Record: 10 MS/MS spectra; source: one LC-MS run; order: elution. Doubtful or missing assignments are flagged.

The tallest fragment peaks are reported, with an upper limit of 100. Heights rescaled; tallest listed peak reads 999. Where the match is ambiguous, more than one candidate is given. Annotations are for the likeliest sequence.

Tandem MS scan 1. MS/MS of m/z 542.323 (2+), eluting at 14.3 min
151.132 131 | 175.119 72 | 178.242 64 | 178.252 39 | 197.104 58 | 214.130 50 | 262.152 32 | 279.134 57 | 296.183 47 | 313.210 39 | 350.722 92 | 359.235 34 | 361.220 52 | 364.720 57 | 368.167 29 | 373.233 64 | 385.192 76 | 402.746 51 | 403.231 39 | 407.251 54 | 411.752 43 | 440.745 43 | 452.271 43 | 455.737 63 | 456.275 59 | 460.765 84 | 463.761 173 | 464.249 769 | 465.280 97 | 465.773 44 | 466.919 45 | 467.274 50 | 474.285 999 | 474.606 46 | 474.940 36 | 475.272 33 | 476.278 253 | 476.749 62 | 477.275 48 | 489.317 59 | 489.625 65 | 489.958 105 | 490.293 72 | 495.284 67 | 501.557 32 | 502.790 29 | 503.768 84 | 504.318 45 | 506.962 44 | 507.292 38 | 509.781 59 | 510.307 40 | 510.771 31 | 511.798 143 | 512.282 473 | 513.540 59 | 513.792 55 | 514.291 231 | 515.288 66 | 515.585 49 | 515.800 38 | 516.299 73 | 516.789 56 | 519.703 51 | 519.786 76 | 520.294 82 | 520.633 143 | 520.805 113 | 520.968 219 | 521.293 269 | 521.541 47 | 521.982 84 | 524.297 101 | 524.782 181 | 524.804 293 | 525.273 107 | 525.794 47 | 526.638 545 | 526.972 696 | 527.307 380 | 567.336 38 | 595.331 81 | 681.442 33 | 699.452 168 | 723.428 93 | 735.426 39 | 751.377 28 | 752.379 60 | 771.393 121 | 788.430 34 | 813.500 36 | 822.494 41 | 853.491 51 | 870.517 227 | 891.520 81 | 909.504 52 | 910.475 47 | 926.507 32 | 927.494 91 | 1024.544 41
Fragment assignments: 175.12: y1; 197.10: b2-NH3; 214.13: b2; 262.15: y2; 361.22: y3; 368.17: b4-NH3; 385.19: b4; 402.75: b8-H2O 2+; 407.25: y7 2+; 411.75: b8 2+; 489.32: y4; 567.34: a6; 595.33: b6; 681.44: y6-H2O; 699.45: y6; 723.43: b7; 813.50: y7; 822.49: b8; 853.49: y8-NH3; 870.52: y8; 891.52: b9-H2O
Sequence: GRGNPIKVSR
Reliability: very likely
Alternative assignments: none
Bond coverage: 7 of 9; From protein: Coagulation factor XIII A chain (F13A1, P00488); Organism: Homo sapiens

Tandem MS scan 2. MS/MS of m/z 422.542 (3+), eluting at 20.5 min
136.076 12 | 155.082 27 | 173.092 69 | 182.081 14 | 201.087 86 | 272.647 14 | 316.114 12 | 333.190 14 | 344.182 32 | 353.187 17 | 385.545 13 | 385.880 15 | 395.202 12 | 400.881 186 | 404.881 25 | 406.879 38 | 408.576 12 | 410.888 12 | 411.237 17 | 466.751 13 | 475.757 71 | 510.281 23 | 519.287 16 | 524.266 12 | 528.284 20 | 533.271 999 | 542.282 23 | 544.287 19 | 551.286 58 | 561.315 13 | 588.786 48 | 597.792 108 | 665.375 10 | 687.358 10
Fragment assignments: 173.09: a2; 201.09: b2; 316.11: b3; 333.19: y5 2+; 411.24: y7 2+; 466.75: y8-H2O 2+; 475.76: y8 2+; 524.27: y9-H2O 2+; 533.27: y9 2+; 561.32: y4-NH3; 588.79: y10-H2O 2+; 597.79: y10 2+; 665.38: y5
Sequence: AEDEGVSQRKF
Reliability: near certain
Alternative assignments: none
Bond coverage: 5 of 10; From protein: Chloride intracellular channel protein 1 (CLIC1, O00299); Organism: Homo sapiens

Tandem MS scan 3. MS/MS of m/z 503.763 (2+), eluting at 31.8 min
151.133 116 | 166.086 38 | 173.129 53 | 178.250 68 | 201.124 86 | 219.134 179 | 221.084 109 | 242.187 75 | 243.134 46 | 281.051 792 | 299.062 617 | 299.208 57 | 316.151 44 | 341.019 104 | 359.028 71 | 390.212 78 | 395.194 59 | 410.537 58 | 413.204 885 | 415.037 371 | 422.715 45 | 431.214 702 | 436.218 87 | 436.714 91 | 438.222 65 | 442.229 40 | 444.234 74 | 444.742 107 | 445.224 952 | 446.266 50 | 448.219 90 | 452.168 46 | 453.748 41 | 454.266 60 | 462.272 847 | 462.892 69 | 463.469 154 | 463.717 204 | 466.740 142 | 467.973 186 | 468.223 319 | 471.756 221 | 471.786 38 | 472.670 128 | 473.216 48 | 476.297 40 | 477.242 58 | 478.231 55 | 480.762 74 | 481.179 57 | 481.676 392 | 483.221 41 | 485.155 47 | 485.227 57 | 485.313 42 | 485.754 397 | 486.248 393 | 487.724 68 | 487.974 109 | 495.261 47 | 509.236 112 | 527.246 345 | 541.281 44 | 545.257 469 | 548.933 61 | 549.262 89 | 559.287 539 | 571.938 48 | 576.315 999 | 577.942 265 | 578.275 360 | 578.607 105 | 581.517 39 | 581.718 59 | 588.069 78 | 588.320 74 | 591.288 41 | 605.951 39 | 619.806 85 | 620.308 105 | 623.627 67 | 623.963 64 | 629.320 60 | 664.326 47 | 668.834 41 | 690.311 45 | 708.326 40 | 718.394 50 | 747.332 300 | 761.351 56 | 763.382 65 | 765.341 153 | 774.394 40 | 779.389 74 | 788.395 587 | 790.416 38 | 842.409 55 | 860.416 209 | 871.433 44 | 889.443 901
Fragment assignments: 201.12: y2-H2O; 219.13: y2; 242.19: b2; 299.21: b3; 316.15: y3-H2O; 413.20: y4-H2O; 431.21: y4; 436.22: b8-H2O 2+; 436.71: b8-NH3 2+; 445.22: b8 2+; 448.22: IGYN internal; 462.27: b4; 527.25: y5-H2O; 545.26: y5; 559.29: b5-NH3; 576.32: b5; 690.31: y6-H2O; 708.33: y6; 747.33: y7-H2O; 765.34: y7; 788.40: b7; 860.42: y8-H2O; 871.43: b8-H2O; 889.44: b8
Sequence: KIGYNPDTV
Reliability: near certain
Alternative assignments: none
Bond coverage: 6 of 8

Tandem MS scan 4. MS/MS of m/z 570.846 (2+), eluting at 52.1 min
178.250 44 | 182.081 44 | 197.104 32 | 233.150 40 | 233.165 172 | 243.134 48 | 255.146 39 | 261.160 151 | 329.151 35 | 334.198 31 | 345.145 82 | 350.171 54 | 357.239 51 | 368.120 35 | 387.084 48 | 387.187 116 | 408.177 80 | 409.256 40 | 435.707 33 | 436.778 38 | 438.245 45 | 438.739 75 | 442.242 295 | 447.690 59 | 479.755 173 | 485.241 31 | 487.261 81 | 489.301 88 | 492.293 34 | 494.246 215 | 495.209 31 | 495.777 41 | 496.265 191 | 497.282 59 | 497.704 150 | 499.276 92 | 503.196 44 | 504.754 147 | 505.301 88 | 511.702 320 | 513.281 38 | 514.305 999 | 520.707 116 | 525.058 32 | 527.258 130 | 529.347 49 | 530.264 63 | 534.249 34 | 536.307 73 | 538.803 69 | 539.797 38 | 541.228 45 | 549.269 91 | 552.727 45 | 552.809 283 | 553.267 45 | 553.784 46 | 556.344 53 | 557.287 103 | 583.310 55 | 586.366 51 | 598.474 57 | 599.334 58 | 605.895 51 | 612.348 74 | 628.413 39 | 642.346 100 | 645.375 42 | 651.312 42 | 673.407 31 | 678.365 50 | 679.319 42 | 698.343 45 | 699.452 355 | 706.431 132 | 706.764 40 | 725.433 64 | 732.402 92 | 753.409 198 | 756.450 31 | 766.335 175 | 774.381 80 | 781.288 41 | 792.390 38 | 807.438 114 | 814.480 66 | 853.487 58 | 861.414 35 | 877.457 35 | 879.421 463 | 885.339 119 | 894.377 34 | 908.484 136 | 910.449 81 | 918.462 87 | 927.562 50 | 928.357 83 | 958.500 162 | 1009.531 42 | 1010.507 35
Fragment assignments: 197.10: b2-NH3; 442.24: b4; 505.30: b9 2+; 513.28: b5; 529.35: y4; 612.35: b6; 628.41: y5; 699.45: y6; 725.43: b7; 814.48: y7; 853.49: b8; 927.56: y8
Sequence: GRLDAVLQRI
Reliability: very likely
Alternative assignments: none
Bond coverage: 8 of 9; From protein: Protein PML (PML, P29590); Organism: Homo sapiens

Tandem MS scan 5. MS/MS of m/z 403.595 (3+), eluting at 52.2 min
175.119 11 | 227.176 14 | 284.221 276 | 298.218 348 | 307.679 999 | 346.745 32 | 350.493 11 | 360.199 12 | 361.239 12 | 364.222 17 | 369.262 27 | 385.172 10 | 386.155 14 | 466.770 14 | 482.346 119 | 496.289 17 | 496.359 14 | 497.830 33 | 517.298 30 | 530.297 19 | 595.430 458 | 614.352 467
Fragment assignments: 227.18: LL internal; 298.22: b5 2+; 307.68: y6 2+; 346.75: b6 2+; 364.22: y7 2+; 369.26: b3; 482.35: b4; 496.36: RLLL internal; 517.30: y5; 595.43: b5; 614.35: y6
Sequence: VRLLLPGELAK
Reliability: very likely
Alternative assignments: none
Bond coverage: 4 of 10

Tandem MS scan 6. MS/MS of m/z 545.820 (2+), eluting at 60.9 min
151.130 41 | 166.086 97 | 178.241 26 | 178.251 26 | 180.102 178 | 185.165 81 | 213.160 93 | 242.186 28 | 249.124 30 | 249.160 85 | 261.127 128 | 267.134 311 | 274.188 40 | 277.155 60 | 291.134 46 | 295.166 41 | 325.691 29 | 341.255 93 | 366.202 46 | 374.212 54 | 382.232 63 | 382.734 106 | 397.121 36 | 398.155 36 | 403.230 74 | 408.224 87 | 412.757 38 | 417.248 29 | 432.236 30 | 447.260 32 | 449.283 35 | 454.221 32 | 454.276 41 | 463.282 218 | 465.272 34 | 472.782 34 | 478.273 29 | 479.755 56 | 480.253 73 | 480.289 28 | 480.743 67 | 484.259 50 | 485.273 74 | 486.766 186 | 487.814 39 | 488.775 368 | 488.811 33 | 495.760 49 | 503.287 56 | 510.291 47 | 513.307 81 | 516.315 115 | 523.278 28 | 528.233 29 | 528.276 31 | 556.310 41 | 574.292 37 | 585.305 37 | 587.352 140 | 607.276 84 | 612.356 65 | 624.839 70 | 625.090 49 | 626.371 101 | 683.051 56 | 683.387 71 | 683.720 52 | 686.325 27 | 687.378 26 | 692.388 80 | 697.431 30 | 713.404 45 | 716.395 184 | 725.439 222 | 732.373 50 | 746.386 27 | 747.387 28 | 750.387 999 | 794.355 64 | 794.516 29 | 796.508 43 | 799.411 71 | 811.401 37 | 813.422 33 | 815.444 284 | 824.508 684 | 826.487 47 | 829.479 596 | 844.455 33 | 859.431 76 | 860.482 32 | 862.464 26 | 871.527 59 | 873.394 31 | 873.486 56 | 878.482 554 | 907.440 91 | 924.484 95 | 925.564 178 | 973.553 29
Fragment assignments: 166.09: y1; 185.17: a2; 213.16: b2; 242.19: LK internal; 249.12: y2-H2O; 267.13: y2; 341.26: b3; 366.20: y3; 412.76: b8 2+; 447.26: y4-H2O; 454.28: b9-H2O 2+; 463.28: b9 2+; 465.27: y4; 484.26: PGMVV internal; 585.31: PGMVVT internal; 626.37: b6; 725.44: b7; 732.37: y7-H2O; 750.39: y7; 796.51: a8; 824.51: b8; 878.48: y8; 925.56: b9; 973.55: y9-H2O
Sequence: VLKPGMVVTF
Reliability: near certain
Alternative assignments: none
Bond coverage: 6 of 9
Probably mixed in: IM[+15.9949]LEALERV (2+), giving 261.13: b2; 274.19: y2; 374.21: b3; 403.23: y3; 516.32: y4; 574.29: b5; 587.35: y5; 687.38: b6; 716.40: y6; 829.48: y7

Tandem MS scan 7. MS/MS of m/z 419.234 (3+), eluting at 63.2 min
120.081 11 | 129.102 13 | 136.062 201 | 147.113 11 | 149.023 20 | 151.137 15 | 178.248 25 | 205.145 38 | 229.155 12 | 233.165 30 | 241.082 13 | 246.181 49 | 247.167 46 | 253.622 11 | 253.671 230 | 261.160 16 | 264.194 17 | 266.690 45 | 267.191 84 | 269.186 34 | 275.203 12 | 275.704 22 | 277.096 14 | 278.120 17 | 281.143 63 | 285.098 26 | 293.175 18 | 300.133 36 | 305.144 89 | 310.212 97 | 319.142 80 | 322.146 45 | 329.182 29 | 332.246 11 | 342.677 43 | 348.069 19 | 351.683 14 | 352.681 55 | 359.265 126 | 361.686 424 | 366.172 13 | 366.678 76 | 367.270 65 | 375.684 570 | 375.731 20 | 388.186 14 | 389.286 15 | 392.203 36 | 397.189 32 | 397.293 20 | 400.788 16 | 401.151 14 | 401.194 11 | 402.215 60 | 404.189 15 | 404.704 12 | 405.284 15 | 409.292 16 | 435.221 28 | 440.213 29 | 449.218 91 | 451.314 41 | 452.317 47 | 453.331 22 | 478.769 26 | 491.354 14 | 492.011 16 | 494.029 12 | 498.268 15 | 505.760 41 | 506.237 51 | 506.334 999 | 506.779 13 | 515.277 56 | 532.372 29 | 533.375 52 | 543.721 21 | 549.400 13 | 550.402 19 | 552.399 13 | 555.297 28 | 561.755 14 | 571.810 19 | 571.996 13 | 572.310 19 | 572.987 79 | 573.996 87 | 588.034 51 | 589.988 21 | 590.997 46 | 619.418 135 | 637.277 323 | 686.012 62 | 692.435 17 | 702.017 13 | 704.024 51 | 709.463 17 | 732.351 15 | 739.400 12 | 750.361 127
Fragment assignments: 120.08: Imm-F; 129.10: y1-H2O; 147.11: y1; 229.16: y2-NH3; 233.17: IF-CO internal; 246.18: y2; 253.62: b4 2+; 253.67: y4 2+; 261.16: IF internal; 310.21: y5 2+; 319.14: b5 2+; 359.27: y3; 366.68: b6-H2O 2+; 375.68: b6 2+; 375.73: y6 2+; 392.20: MIF internal; 440.21: b7-H2O 2+; 449.22: b7 2+; 498.27: y8-NH3 2+; 505.76: b8 2+; 506.24: b4; 506.33: y4; 506.78: y8 2+; 555.30: b9 2+; 619.42: y5; 637.28: b5; 732.35: b6-H2O; 750.36: b6
Sequence: SRFDMIFIVK
Reliability: near certain
Alternative assignments: none
Bond coverage: 7 of 9; From protein: DNA replication licensing factor MCM5 (MCM5, P33992); Organism: Homo sapiens

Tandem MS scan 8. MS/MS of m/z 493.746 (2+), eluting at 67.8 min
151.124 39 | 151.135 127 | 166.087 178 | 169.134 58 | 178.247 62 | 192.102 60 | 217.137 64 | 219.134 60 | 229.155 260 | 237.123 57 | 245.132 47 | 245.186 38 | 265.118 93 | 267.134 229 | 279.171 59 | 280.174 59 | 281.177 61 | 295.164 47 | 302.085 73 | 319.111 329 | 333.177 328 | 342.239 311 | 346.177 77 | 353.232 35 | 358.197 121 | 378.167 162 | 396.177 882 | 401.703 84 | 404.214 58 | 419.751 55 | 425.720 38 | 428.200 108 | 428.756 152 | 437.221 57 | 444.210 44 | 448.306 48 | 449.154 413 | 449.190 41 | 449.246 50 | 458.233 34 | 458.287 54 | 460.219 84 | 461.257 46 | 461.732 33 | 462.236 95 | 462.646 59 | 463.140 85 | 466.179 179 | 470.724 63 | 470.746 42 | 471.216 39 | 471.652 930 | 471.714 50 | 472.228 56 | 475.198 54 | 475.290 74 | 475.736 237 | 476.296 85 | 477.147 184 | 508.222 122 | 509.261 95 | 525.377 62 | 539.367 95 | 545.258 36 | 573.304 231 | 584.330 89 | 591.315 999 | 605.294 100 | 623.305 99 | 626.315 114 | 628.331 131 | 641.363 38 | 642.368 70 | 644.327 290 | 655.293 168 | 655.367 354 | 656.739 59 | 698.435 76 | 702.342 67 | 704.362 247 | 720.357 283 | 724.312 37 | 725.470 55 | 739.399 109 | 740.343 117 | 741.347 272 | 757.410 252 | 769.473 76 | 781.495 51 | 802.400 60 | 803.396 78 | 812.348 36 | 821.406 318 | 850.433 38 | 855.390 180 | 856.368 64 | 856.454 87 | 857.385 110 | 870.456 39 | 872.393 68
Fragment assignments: 166.09: y1; 237.12: a2; 265.12: b2; 267.13: y2; 346.18: b3-H2O; 378.17: y3-H2O; 396.18: y3; 460.22: b5-H2O; 509.26: y4; 573.30: b6-H2O; 591.32: b6; 605.29: y6-H2O; 623.31: y6; 702.34: b7-H2O; 704.36: y7-H2O; 720.36: b7; 803.40: b8-H2O; 821.41: b8
Sequence: YTVGGLETF
Reliability: near certain
Alternative assignments: none
Bond coverage: 6 of 8; From protein: Tyrosine-protein phosphatase non-receptor type 6 (PTPN6, P29350); Organism: Homo sapiens

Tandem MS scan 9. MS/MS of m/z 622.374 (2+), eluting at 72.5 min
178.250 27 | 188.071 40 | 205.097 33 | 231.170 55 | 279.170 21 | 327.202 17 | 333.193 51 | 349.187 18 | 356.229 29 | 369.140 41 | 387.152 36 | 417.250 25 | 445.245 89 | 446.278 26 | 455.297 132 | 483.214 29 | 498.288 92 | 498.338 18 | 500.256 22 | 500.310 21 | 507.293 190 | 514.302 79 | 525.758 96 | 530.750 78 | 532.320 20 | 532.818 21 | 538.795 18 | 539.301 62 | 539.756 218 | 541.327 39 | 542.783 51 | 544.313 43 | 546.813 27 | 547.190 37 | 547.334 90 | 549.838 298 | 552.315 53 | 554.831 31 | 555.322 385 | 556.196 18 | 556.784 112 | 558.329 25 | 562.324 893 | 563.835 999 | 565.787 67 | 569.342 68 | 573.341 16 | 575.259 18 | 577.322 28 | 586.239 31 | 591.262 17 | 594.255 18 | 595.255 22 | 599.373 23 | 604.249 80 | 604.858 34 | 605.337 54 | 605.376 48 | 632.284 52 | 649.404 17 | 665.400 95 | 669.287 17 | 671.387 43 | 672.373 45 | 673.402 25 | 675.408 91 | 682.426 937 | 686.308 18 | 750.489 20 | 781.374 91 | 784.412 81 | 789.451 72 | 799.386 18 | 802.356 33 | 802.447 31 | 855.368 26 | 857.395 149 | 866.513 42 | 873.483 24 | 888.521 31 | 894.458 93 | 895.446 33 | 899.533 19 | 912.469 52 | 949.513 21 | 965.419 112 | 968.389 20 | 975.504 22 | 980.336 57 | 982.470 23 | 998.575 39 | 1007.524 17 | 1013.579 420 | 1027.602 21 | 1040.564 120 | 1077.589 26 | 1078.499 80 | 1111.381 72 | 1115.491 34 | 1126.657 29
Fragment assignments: 231.17: y2; 327.20: QVV internal; 356.23: b3; 445.25: IPSF internal; 455.30: b4; 498.29: b9-H2O 2+; 507.29: b9 2+; 544.31: y5-H2O; 552.32: b5-NH3; 554.83: b10-H2O 2+; 555.32: b10-NH3 2+; 562.32: y5; 563.84: b10 2+; 569.34: b5; 665.40: b6-NH3; 675.41: y6; 682.43: b6; 789.45: y7; 866.51: b8; 888.52: y8; 1013.58: b9; 1126.66: b10
Sequence: KQVVNIPSFIV
Reliability: near certain
Alternative assignments: none
Bond coverage: 7 of 10; From protein: Small ribosomal subunit protein uS4 (RPS9, P46781); Organism: Homo sapiens

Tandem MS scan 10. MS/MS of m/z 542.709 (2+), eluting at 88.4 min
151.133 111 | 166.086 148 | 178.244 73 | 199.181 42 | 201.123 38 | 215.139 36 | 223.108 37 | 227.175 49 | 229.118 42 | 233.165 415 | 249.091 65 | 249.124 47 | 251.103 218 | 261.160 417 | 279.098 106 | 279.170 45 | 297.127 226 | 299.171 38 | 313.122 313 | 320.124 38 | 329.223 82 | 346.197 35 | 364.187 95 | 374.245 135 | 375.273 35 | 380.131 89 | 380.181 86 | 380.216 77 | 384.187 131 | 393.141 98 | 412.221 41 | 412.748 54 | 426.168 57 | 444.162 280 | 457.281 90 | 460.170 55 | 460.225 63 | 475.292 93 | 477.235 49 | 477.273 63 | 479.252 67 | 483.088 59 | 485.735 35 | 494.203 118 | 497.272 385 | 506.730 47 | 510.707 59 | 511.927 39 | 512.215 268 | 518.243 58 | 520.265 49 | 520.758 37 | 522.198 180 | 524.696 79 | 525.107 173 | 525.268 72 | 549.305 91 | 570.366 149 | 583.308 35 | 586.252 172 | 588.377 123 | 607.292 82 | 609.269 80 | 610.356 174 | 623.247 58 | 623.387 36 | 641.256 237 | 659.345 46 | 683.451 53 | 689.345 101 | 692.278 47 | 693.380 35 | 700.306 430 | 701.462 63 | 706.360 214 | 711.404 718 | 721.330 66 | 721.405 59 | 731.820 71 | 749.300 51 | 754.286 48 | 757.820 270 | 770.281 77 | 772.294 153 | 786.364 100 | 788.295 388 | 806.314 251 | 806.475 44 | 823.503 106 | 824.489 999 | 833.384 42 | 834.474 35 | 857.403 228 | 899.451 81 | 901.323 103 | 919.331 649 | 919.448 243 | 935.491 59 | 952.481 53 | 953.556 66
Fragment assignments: 166.09: y1; 249.12: y2-CH4SO; 251.10: a2; 279.10: b2; 313.12: y2; 380.13: TMM[+15.9949] internal; 393.14: b4; 444.16: y3; 510.71: prec-CH4SO 2+; 522.20: b5-H2O; 623.25: b6-H2O; 641.26: b6; 692.28: y5; 749.30: y6; 754.29: b7-H2O; 772.29: b7; 806.31: y7; 901.32: b8-H2O; 919.33: b8
Sequence: DYGGFTMM[+15.9949]F
Reliability: toss-up
Alternative assignments: DYGGFTM[+15.9949]MF - toss-up
These differ only in where the modification sits.
From protein: Heterogeneous nuclear ribonucleoprotein K (HNRNPK, P61978); Organism: Homo sapiens
Probably mixed in: FLITILDHL (2+), giving 261.16: b2; 374.25: b3; 384.19: y3; 475.29: b4; 497.27: y4; 588.38: b5; 610.36: y5; 701.46: b6; 711.40: y6; 824.49: y7

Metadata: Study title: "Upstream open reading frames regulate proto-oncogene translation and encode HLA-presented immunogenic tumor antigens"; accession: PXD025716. Source organism: Homo sapiens. Sample details: material: CD34-enriched hematopoietic progenitor cells from mobilized blood; clinical group: benign (no hematological malignancy); extract: HLA class I peptides (W6/32 immunoaffinity); method: nano-LC-MS/MS, Orbitrap Fusion Lumos, CID, positive. The analysis was done without digesting the sample with a protease. Note that fragmentation was by CID.